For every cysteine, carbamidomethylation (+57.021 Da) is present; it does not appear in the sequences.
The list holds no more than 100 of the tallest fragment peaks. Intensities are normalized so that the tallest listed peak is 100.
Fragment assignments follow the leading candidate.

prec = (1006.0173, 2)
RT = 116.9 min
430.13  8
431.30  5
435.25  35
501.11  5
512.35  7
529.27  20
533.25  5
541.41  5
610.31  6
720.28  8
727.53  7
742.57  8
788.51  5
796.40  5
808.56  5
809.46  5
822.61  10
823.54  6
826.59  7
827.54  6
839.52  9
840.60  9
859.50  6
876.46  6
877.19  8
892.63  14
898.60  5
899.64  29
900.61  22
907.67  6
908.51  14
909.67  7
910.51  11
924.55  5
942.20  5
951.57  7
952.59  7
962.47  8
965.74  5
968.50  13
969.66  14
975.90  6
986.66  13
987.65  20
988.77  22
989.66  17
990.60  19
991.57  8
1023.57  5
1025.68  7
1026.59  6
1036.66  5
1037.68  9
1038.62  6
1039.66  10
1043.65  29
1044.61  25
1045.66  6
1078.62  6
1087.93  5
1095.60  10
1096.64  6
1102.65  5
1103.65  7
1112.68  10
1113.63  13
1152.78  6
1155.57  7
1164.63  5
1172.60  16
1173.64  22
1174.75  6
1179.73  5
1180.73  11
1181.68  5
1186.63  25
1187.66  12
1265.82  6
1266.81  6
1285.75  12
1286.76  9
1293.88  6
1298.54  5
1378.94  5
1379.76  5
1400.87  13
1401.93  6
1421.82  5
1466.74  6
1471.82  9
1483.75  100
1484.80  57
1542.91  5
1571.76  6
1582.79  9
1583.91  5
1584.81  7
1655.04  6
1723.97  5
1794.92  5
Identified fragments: 899.64 [y(9)]; 986.66 [y(10)]; 1043.65 [y(11)]; 1172.60 [y(12)]; 1285.75 [y(13)]; 942.20 [y(19)^2+]; 541.41 [b(6)]; 839.52 [b(9)]; 968.50 [b(10)]; 1112.68 [b(12)]; 969.66 [y(10)-17]; 1155.57 [y(12)-17]; 822.61 [b(9)-17]; 951.57 [b(10)-17]; 1095.60 [b(12)-17]; 823.54 [b(9)-17 M+1]; 1096.64 [b(12)-17 M+1]; 1286.76 [y(13) M+1]
Hits: {"GAEAVLANLEGSPEEIAAAAK": "99%"}
PTMs: none
Chemical formula: C86H143N23O32
Calculated monoisotopic mass: 2010.0269 Da
Explained intensity: 20%
Cleavages seen: 7 of 20
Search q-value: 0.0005
Protein's organism: Bacillus subtilis
Stretches of unproven order: G1-A2, E3-L6, A7-N8, P13-K21

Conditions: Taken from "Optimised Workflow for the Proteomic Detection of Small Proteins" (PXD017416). Material from Bacillus subtilis subsp. subtilis str. 168 was analysed. Conditions of this sample: strain: 168 trp+; material: cells; extract: trypsin digest; method: LTQ Orbitrap Elite, CID. Digestion enzyme: trypsin. Precursor fragmentation: CID. Fragments were measured at unit resolution, so match them within 0.5 m/z.